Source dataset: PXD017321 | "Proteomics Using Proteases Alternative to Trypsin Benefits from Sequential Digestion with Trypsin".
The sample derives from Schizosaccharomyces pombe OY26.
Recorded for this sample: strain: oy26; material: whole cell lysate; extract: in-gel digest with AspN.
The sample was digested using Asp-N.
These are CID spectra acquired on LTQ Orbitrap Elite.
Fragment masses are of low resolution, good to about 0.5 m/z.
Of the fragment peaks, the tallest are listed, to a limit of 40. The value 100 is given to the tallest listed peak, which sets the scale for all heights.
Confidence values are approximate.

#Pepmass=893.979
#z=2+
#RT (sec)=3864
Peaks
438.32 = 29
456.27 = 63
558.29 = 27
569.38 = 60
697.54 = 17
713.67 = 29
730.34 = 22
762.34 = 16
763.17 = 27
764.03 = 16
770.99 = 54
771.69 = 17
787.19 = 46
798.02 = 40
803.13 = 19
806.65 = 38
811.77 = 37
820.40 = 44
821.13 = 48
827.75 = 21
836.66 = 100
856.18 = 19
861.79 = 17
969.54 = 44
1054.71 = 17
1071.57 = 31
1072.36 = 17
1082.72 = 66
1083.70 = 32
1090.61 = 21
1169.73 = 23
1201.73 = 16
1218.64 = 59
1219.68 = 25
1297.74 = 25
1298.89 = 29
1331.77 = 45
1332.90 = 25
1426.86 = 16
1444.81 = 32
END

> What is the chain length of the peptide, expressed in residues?
16 residues.

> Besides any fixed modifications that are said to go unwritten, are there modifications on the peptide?
No modifications to list.

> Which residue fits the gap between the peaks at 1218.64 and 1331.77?
Observed difference: 113.13. Matching residue: leucine or isoleucine (L/I). Residue mass: 113.08.

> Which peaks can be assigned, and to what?
ion	m/z
y10	1090.61
y11	1218.64
y12	1331.77
y13	1444.81
y14^2	787.19
y15^2	836.66
b4	456.27
b5	569.38
b6	697.54
b9	969.54
b10	1082.72
b11	1169.73
b12	1297.74
b13	1426.86
b14^2	770.99
b15^2	820.40
b4-H2O	438.32
a10	1054.71
b10 isotope	1083.70
y11 isotope	1219.68
y12 isotope	1332.90

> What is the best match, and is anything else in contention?
DVKIIKSGQLSQENVE [0.99]

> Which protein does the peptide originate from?
Peptidyl-prolyl cis-trans isomerase B (cyp4, O94273), residues 179 to 194.